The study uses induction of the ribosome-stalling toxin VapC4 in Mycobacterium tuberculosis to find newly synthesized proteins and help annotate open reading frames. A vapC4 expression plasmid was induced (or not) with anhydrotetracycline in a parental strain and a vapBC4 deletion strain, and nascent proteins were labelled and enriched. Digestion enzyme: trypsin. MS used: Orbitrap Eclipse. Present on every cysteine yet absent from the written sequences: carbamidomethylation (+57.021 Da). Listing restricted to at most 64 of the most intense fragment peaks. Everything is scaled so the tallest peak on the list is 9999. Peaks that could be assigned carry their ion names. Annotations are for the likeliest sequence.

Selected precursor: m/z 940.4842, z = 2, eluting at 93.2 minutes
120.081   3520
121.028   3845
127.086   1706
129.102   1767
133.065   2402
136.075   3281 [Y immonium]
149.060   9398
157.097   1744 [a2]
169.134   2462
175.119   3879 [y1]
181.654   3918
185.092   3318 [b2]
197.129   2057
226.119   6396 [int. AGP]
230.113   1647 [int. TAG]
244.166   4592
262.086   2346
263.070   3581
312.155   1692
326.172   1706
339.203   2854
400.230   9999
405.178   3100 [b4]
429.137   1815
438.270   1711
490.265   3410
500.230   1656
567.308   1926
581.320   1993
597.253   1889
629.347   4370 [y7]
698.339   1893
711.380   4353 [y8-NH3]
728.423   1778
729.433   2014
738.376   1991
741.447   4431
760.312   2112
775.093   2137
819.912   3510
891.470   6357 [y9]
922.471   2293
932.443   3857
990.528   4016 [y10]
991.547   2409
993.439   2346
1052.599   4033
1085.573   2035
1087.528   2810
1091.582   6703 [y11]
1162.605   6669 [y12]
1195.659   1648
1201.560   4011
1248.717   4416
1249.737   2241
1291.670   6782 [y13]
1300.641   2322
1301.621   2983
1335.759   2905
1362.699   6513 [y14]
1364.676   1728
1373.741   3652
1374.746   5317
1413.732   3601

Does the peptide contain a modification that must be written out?
Modifications to report: none.

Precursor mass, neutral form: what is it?
1878.954 Da, obtained as 2 × (m/z − 1.00728).

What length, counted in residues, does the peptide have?
Number of residues: 19.

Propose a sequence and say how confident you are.
PSYGLAEATVYVATAGPGR [0.99]

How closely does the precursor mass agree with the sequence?
Expected m/z 940.4811; deviation +3.3 ppm.